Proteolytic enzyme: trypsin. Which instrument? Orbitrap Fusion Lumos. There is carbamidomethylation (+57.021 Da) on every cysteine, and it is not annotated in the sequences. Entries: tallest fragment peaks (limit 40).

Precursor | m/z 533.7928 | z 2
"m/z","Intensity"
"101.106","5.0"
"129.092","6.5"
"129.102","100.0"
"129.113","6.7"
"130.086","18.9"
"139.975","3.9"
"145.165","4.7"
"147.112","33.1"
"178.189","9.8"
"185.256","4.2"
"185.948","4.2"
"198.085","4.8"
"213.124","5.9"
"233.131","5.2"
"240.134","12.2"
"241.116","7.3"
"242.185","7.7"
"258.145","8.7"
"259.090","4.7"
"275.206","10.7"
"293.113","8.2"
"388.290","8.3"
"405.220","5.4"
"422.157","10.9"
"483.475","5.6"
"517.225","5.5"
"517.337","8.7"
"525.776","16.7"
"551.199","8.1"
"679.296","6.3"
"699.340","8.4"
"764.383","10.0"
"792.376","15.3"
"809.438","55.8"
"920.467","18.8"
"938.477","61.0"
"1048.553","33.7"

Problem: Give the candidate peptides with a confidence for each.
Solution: KEYEELKK
Conf.: 99%
Alternative assignments: none close

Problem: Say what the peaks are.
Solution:
ion	m/z
a(1)	101.106
y(1)-H2O	129.102
y(1)-NH3	130.086
y(1)	147.112
b(2)-H2O	240.134
b(2)-NH3	241.116
int. LK	242.185
b(2)	258.145
int. EE	259.090
y(2)	275.206
int. EY	293.113
y(3)	388.290
y(6)^2+	405.220
int. EYE	422.157
y(4)	517.337
int. EYEE	551.199
b(5)	679.296
a(6)	764.383
b(6)	792.376
y(6)	809.438
b(7)	920.467
y(7)	938.477

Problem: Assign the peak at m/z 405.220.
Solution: For m/z 405.220, the assignment is y(6)^2+: the last 6 residues (YEELKK), charge 2+.

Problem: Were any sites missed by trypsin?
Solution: The enzyme failed to cut after K1 and K7, giving a count of 2.

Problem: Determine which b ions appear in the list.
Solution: b2, b5, b6 and b7.

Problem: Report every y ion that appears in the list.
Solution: y1, y2, y3, y4, y6 and y7.